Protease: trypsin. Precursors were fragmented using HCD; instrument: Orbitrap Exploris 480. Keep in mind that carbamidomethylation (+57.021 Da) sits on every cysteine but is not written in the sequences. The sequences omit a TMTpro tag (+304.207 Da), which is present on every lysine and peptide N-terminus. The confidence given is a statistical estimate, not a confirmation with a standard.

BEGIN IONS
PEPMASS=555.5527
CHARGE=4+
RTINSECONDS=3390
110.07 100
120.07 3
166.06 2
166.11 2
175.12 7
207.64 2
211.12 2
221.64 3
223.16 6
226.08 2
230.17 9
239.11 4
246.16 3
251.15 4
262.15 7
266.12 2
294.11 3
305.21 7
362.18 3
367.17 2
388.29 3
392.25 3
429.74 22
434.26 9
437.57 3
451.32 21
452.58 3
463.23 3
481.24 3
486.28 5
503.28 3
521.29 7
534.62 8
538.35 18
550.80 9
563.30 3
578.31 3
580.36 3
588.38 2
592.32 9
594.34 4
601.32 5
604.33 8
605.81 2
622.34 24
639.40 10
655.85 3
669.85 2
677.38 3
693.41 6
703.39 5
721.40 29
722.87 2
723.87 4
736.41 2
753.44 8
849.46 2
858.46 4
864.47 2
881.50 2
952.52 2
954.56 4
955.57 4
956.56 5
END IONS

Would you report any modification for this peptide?
No modifications to list.

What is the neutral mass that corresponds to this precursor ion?
(m/z − 1.00728) × 4 = 2218.182 Da.

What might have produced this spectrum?
ESTVHIETHQNTSK 99%

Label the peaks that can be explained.
110.07: immonium H, 211.12: internal TH-CO, 223.16: internal HI-CO, 239.11: internal TH, 251.15: internal HI, 266.12: internal HQ, 305.21: cleaved tag, 367.17: internal THQ, 429.74: b5^2, 434.26: b1, 451.32: y1, 481.24: internal HIET, 486.28: b6^2, 503.28: b2-H2O, 521.29: b2, 538.35: y2, 550.80: b7^2, 592.32: b8-H2O^2, 594.34: a3, 601.32: b8^2, 604.33: b3-H2O, 622.34: b3, 639.40: y3, 669.85: b9^2, 693.41: a4, 703.39: b4-H2O, 721.40: b4, 736.41: y4-NH3, 753.44: y4, 858.46: b5, 864.47: y5-NH3, 881.50: y5

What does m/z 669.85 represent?
The ion observed at m/z 669.85 is b9^2. It represents the first 9 residues (ESTVHIETH), charge 2+.

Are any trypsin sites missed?
Missed cleavages: none.

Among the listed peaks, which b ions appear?
b1, b2, b3, b4, b5, b6, b7, b8 and b9.